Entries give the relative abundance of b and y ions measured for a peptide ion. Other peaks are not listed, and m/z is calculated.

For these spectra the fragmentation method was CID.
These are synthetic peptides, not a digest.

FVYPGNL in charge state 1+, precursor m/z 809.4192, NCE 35
(400.219 999) y(4)
(563.282 400) y(5)
(564.282 20) b(5)
(678.325 80) b(6)

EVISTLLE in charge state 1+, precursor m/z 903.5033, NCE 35
(261.145 30) y(2)
(342.202 70) b(3)
(374.229 10) y(3)
(429.234 10) b(4)
(475.276 40) y(4)
(530.282 190) b(5)
(562.308 130) y(5)
(643.366 929) b(6)
(675.392 90) y(6)
(756.450 999) b(7)
(774.461 30) y(7)

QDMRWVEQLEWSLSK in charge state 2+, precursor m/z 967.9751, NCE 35
(347.229 36) y(3)
(434.261 48) y(4)
(537.245 12) b(8) 2+
(560.288 12) y(9) 2+
(593.787 132) b(9) 2+
(609.822 36) y(10) 2+
(620.340 156) y(5)
(658.309 144) b(10) 2+
(702.862 36) y(11) 2+
(717.314 24) b(5)
(749.383 48) y(6)
(751.348 48) b(11) 2+
(780.912 48) y(12) 2+
(794.864 96) b(12) 2+
(816.382 48) b(6)
(846.432 999) y(13) 2+
(851.406 96) b(13) 2+
(862.467 84) y(7)
(894.922 84) b(14) 2+
(903.946 96) y(14) 2+
(945.425 277) b(7)
(990.525 36) y(8)
(1073.483 60) b(8)
(1119.568 48) y(9)
(1186.567 72) b(9)
(1218.636 48) y(10)
(1315.610 132) b(10)
(1404.716 24) y(11)
(1501.689 72) b(11)
(1588.721 24) b(12)
(1701.805 36) b(13)

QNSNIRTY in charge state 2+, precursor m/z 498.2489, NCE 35
(182.081 353) y(1)
(243.109 81) b(2)
(276.661 10) y(4) 2+
(283.129 272) y(2)
(330.141 61) b(3)
(357.188 40) b(6) 2+
(377.198 71) y(6) 2+
(407.712 596) b(7) 2+
(434.220 91) y(7) 2+
(439.230 999) y(3)
(444.184 101) b(4)
(552.314 202) y(4)
(557.268 61) b(5)
(666.357 141) y(5)
(713.369 50) b(6)
(753.389 222) y(6)
(814.417 192) b(7)
(867.432 71) y(7)

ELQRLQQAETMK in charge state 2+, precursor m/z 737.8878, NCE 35
(243.134 10) b(2)
(278.153 170) y(2)
(371.193 10) b(3)
(379.201 380) y(3)
(384.722 20) b(6) 2+
(448.751 20) b(7) 2+
(474.745 60) y(8) 2+
(484.270 90) b(8) 2+
(508.244 160) y(4)
(527.294 150) b(4)
(548.791 80) b(9) 2+
(552.795 60) y(9) 2+
(579.281 260) y(5)
(599.315 240) b(10) 2+
(616.824 100) y(10) 2+
(640.378 190) b(5)
(664.835 70) b(11) 2+
(673.366 539) y(11) 2+
(707.339 240) y(6)
(768.436 420) b(6)
(835.398 120) y(7)
(896.495 410) b(7)
(948.482 150) y(8)
(967.532 410) b(8)
(1096.575 999) b(9)
(1104.583 60) y(9)
(1197.622 500) b(10)
(1232.642 20) y(10)
(1328.663 519) b(11)
(1345.726 10) y(11)

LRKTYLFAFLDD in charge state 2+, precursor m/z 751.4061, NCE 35
(249.072 20) y(2)
(362.156 40) y(3)
(398.287 20) b(3)
(461.779 30) b(7) 2+
(497.298 40) b(8) 2+
(499.335 20) b(4)
(509.224 70) y(4)
(570.832 210) b(9) 2+
(580.261 40) y(5)
(616.814 30) y(10) 2+
(627.374 340) b(10) 2+
(662.398 90) b(5)
(684.887 999) b(11) 2+
(694.864 190) y(11) 2+
(727.330 40) y(6)
(775.482 180) b(6)
(840.414 10) y(7)
(922.551 250) b(7)
(993.588 270) b(8)
(1003.477 10) y(8)
(1140.656 150) b(9)
(1232.620 20) y(10)
(1253.740 20) b(10)

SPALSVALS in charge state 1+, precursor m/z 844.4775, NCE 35
(256.129 20) b(3)
(369.213 80) b(4)
(456.245 60) b(5)
(476.271 30) y(5)
(555.314 160) b(6)
(589.356 30) y(6)
(626.351 470) b(7)
(660.393 10) y(7)
(739.435 999) b(8)
(757.445 20) y(8)

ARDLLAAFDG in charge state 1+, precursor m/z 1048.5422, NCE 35
(343.172 10) b(3)
(569.341 10) b(5)
(640.378 30) b(6)
(711.415 20) b(7)
(858.483 40) b(8)
(973.510 999) b(9)